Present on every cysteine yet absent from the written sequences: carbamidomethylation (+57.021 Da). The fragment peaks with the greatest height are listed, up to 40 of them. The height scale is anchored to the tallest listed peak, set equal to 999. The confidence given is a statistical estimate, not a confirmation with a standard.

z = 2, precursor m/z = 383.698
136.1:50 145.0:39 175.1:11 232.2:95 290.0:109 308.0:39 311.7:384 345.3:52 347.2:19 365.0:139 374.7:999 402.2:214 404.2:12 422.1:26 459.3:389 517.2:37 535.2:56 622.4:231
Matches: {"GSYGGLGR": "99%"}
Calculated monoisotopic mass: 765.3770 Da; Share of listed intensity explained: 100%; Bond coverage: 6 of 7; Protein: Major ampullate spidroin 3B variant 3 (MaSp3B3, A0A8X6WIM3); Position in protein: 389-396; Protein's organism: Trichonephila clavipes; Precursor neutral mass: 765.381 Da
Marked peaks: 374.7 = prec-H2O(2+), 459.3 = y5, 311.7 = y6(2+), 622.4 = y6, 402.2 = y4, 365.0 = b4, 290.0 = b3-H2O, 232.2 = y2, 535.2 = b6, 345.3 = y3, 136.1 = imm. Y, 308.0 = b3, 145.0 = b2, 517.2 = b6-H2O, 422.1 = b5, 347.2 = b4-H2O, 404.2 = b5-H2O, 175.1 = y1

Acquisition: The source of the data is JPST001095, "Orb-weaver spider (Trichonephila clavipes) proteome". organism=Trichonephila clavipes. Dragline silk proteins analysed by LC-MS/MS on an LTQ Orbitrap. Sample conditions: material: dragline silk. The proteins were cleaved with trypsin. Acquisition instrument: LTQ Orbitrap. Fragment m/z values are accurate only to about 0.5.